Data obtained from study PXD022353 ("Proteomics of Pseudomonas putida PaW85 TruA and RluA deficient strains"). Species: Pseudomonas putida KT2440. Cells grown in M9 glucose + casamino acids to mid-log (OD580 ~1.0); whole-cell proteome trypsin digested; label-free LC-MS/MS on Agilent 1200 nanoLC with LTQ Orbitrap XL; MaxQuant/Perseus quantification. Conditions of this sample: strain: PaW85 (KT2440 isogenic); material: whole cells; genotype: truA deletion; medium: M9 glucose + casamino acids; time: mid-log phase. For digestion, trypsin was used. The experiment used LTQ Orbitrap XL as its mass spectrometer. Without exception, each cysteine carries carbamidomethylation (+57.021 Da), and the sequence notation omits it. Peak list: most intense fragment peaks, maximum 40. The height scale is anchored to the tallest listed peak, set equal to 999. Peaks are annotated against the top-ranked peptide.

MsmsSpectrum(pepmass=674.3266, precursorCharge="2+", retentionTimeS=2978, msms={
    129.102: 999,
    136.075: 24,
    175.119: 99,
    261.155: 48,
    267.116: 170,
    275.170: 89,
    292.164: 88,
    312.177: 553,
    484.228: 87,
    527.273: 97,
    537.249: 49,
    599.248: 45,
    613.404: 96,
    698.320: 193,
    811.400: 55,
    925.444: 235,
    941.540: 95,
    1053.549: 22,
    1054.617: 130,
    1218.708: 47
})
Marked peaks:
175.119: y1 +R
312.177: y2 +H
484.228: y4 +GD
599.248: y5 +D
698.320: y6 +V
811.400: y7 +I
925.444: y8 +N
1053.549: y9 +K
527.273: y9 2+
537.249: b4
267.116: a2
136.075: imm(Y)
Best candidate: MYKNIVDGDHR 99%
PTMs: none
Chemical formula: C57H90N18O18S
Error: -1.1 ppm
Bond coverage: 8 of 10
From protein: DNA-directed RNA polymerase subunit beta (rpoB, Q88QP2)
Protein positions: 1319-1329
Order not shown by the fragments: M1-Y2, G8-D9
Further peaks fit a co-eluting peptide: KYLAEQPLKGAK [z=2] - y3 275.170, b2 292.164, y6 613.404, y9 941.540, y10 1054.617